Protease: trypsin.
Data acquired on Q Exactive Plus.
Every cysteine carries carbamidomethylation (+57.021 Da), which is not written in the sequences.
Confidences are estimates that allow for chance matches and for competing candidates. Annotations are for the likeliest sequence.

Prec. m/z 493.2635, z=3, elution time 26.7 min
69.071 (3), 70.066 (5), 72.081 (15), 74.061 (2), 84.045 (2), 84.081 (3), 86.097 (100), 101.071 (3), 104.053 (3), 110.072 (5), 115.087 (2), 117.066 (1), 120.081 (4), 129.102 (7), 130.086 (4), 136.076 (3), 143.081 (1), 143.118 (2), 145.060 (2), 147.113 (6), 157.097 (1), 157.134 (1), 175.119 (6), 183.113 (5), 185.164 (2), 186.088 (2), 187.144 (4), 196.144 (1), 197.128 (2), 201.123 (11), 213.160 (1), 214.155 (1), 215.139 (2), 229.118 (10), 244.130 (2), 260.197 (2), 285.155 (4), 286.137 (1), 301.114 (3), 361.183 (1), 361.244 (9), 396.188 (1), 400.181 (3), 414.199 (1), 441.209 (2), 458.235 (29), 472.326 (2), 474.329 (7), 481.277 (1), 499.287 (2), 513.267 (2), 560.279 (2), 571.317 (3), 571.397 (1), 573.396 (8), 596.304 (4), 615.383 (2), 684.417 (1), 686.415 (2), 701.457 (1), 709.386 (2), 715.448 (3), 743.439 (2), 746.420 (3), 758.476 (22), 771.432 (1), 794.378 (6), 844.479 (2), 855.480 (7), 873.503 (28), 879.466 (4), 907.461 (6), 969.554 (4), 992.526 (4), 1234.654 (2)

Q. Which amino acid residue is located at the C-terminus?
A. Arginine [R].

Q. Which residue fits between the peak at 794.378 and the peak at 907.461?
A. A gap of 113.083 fits leucine or isoleucine (L/I), residue mass 113.084.

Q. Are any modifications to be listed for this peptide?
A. Modifications to report: none.

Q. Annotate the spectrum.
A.
mz,ion
175.119,y1
361.183,y3
458.235,y4
571.317,y5
992.526,y9
1234.654,y11
145.060,b2
244.130,b3
794.378,b8
907.461,b9
441.209,y4-NH3
117.066,a2
879.466,a9
129.102,internal-GV-CO
157.097,internal-GV
185.164,internal-VL-CO
213.160,internal-VL
285.155,internal-GNI
70.066,immonium P
72.081,immonium V
84.045,immonium E-H2O
86.097,immonium L/I
110.072,immonium H

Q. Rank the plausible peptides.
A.
- SGVLEHGNILPGER - 99%

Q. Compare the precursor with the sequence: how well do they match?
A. The calculated m/z comes out at 493.2634, for an error of +0.1 ppm.